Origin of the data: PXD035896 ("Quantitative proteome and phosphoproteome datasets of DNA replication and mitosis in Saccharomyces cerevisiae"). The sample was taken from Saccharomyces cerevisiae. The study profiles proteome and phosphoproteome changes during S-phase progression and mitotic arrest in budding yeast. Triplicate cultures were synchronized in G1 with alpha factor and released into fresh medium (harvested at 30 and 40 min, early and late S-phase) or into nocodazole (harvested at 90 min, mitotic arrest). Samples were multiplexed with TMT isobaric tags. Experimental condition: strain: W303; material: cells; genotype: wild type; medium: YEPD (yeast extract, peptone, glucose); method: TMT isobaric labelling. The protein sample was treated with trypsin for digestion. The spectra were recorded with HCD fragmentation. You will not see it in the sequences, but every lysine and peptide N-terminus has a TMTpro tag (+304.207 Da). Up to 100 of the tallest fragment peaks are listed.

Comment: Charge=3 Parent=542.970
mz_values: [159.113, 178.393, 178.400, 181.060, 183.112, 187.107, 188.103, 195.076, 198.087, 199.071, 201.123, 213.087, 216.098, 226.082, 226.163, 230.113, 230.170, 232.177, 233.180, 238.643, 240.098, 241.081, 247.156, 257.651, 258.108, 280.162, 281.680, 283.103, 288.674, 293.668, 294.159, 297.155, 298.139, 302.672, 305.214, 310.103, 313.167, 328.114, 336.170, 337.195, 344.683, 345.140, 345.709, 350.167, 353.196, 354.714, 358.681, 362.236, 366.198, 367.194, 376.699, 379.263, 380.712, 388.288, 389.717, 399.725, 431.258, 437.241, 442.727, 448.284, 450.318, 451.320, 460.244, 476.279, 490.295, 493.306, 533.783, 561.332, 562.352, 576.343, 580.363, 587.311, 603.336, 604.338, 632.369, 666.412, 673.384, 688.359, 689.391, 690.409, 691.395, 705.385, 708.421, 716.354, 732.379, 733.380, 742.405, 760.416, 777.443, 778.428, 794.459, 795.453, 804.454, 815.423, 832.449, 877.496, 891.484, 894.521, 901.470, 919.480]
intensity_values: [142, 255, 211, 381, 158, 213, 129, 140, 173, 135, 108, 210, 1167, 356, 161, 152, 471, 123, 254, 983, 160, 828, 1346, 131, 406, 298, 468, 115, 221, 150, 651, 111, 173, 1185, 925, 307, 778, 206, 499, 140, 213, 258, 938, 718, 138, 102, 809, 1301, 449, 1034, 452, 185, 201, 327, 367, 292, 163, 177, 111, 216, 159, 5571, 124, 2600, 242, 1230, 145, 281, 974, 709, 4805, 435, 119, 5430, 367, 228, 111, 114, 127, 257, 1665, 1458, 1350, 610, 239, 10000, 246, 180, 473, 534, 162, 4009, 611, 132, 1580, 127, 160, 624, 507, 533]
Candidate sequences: {"GNQEVSQEK": "99%"}
Calculated mass: 1625.8870 Da
Matched intensity: 72%
Backbone bonds with an ion: 8 of 8
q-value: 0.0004
Protein: Mitochondrial import inner membrane translocase subunit TIM12 (TIM12, P32830)
Protein's organism: Saccharomyces cerevisiae
Residues the ladder does not order: none
Annotated peaks: 451.320: y1 | 226.163: y1²⁺ | 580.363: y2 | 708.421: y3 | 354.714: y3²⁺ | 795.453: y4 | 894.521: y5 | 362.236: b1 | 476.279: b2 | 604.338: b3 | 733.380: b4 | 832.449: b5 | 919.480: b6 | 562.352: y2-H2O | 281.680: y2-H2O²⁺ | 690.409: y3-H2O | 691.395: y3-NH3 | 345.709: y3-H2O²⁺ | 777.443: y4-H2O | 778.428: y4-NH3 | 389.717: y4-NH3²⁺ | 877.496: y5-NH3 | 587.311: b3-NH3 | 716.354: b4-NH3 | 815.423: b5-NH3 | 901.470: b6-H2O | 448.284: a2 | 576.343: a3 | 705.385: a4 | 804.454: a5 | 891.484: a6 | 159.113: internal-VS-CO | 187.107: internal-VS | 188.103: internal-SQ-CO | 198.087: internal-SQ-H2O | 216.098: internal-SQ | 230.113: internal-QE-CO | 240.098: internal-QE-H2O | 258.108: internal-QE | 345.140: internal-SQE | 305.214: intact tag